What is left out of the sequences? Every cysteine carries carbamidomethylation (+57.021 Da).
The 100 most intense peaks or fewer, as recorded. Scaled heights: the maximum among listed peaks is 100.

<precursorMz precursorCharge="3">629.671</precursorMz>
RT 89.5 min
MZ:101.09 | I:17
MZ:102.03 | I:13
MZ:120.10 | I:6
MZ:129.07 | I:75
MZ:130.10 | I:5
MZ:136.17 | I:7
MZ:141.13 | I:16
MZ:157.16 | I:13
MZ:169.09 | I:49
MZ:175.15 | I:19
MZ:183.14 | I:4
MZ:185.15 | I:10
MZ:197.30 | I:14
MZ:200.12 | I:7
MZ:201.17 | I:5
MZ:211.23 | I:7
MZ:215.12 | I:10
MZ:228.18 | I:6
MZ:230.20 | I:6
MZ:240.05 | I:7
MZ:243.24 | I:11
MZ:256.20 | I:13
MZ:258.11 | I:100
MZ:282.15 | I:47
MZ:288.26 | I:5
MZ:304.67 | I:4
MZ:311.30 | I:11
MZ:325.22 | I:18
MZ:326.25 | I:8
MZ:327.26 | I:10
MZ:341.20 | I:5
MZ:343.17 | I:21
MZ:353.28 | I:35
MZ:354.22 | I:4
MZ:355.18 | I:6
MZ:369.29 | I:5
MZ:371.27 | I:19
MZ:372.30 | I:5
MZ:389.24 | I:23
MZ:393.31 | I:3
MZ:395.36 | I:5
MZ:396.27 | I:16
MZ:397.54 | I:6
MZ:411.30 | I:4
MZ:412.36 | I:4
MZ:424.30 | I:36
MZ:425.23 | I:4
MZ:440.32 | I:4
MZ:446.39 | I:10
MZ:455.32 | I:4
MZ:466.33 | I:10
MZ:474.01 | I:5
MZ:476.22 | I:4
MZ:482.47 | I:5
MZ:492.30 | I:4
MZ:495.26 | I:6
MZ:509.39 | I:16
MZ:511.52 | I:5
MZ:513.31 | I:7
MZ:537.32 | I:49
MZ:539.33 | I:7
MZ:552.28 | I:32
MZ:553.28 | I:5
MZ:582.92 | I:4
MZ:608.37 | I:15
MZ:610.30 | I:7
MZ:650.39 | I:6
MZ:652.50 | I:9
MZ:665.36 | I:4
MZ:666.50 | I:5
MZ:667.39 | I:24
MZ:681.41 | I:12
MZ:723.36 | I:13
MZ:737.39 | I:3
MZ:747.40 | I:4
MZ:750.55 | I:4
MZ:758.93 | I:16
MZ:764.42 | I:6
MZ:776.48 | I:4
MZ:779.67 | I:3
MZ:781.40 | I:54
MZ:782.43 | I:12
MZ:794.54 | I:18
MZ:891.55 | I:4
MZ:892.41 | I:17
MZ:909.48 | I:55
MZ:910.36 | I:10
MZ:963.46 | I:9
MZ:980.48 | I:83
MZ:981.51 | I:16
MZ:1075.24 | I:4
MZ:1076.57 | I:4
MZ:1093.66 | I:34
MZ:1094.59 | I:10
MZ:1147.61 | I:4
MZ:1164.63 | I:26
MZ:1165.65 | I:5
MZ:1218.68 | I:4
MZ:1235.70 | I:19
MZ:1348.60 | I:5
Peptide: GAEIPALAALAQNDYTIR (99%)
Bond coverage: 15 of 17; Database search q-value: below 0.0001; Protein: Putative major capsid protein (SPN3US_0075, G5DEG8); Protein positions: 358-375; Precursor neutral mass: 1885.991 Da; Order not shown by the fragments: G1-A2, P5-A6
Assigned peaks:
- 258.11: b3
- 980.48: y8
- 129.07: b2
- 909.48: y7
- 781.40: y6
- 1093.66: y9
- 552.28: y4
- 1164.63: y10
- 667.39: y5
- 389.24: y3
- 371.27: b4 or y3-H2O
- 1235.70: y11
- 175.15: y1
- 794.54: b9
- 892.41: y7-NH3
- 101.09: a2
- 758.93: y14++
- 981.51: y8 isotope
- 157.16: y1-H2O
- 723.36: b8
- 782.43: y6 isotope
- 1094.59: y9 isotope
- 910.36: y7 isotope
- 652.50: b7
- 963.46: y8-NH3
- 136.17: imm(Y)
- 539.33: b6
- 240.05: b3-H2O
- 764.42: y6-NH3
- 650.39: y5-NH3
- 230.20: a3
- 1165.65: y10 isotope
- 288.26: y2
- 553.28: y4 isotope
- 1076.57: y9-NH3
- 455.32: y7++
- 891.55: y7-H2O
- 582.92: y10++
- 1218.68: y11-NH3
- 776.48: b9-H2O
- 1147.61: y10-NH3
- 440.32: a5

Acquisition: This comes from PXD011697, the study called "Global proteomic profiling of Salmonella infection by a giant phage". The sample derives from Salmonella phage SPN3US. For digestion, trypsin was used. Tandem mass spectra were obtained on Orbitrap Fusion Lumos. Fragment tolerance: 0.5 m/z.